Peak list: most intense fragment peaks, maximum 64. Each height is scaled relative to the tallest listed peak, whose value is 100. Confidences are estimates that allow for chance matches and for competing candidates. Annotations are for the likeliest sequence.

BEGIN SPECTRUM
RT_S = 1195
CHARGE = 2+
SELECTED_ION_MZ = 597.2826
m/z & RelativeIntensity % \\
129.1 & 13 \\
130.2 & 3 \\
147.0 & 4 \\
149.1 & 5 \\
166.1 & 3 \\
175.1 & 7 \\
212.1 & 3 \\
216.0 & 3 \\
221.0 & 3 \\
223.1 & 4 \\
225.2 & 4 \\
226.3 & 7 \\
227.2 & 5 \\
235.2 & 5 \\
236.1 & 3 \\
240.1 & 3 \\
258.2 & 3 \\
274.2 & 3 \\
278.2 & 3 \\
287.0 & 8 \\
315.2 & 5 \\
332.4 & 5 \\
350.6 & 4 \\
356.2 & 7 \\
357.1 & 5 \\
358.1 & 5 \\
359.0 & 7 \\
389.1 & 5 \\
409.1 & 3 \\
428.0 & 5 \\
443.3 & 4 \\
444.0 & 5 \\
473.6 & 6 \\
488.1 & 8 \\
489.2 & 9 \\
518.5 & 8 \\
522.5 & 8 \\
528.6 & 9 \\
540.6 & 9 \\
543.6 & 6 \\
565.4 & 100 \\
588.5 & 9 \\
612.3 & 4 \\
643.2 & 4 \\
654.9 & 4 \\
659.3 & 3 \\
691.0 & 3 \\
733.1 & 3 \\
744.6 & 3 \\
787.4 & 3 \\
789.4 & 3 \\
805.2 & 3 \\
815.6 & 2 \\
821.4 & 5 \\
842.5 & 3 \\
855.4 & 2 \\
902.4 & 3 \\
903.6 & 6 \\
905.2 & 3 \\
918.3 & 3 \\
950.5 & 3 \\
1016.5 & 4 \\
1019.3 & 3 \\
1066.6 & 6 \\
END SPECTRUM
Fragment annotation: y1 at 175.1, y3 at 389.1, y4 at 518.5, y6 at 789.4, b6 at 805.2, b8 at 1019.3, b2-H2O at 240.1, b5-NH3 at 659.3, b6-H2O at 787.4, prec-H2O²⁺ at 588.5
Assignment: EQM[+15.9949]RDELTR 90%
Modified residues: oxidation on M3
Chemical formula: C46H80N16O19S
Precursor error: +0.0 ppm
Explained intensity: 12%
Cleavages seen: 4 of 8
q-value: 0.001
Species: Mycolicibacterium smegmatis

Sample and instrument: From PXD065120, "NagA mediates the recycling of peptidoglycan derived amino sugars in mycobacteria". Organism of origin: Mycolicibacterium smegmatis. The sample: material: whole cells; medium: Middlebrook 7H9; time: mid-exponential phase (OD600 0.8); genotype: nagA deletion mutant. The enzyme used for digestion was trypsin. The instrument used was Orbitrap Fusion. Fragment masses are of low resolution, good to about 0.5 m/z.